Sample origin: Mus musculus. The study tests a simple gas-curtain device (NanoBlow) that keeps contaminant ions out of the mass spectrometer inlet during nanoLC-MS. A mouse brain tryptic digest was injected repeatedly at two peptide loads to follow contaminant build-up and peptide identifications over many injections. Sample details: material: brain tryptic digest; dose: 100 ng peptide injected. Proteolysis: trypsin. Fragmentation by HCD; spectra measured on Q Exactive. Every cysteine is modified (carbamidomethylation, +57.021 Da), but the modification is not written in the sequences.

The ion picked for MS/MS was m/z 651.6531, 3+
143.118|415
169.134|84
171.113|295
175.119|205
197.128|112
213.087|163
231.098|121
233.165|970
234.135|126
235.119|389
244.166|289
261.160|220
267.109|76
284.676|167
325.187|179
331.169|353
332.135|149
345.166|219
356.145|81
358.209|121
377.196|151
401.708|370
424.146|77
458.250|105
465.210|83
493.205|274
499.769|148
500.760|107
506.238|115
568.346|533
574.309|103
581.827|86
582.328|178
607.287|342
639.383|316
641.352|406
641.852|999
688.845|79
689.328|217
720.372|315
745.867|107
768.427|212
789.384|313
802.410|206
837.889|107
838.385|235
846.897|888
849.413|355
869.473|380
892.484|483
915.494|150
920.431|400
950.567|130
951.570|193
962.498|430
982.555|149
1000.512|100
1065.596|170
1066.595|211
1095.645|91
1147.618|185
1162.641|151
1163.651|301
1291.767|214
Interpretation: LFDSNNDGKLELTEMAR
How sure: 0.99
Modifications: none; Formula: C82H133N23O30S; Precursor mass error: +3.3 ppm; Explained intensity: 35%; Bond coverage: 13 of 16; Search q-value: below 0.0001; Protein match: Calbindin (Calb1, P12658); Location: 153-169; Precursor neutral mass: 1951.937 Da
Fragment ions:
175.12  y1+
233.17  a2+
261.16  b2+
377.20  y3+
506.24  y4+
574.31  y10++
607.29  y5+
688.85  y12++
720.37  y6+
745.87  y13++
789.38  y14++
837.89  y15-H2O++
838.39  y15-NH3++
846.90  y15++
849.41  y7+
920.43  y16++
962.50  y8+
1147.62  y10+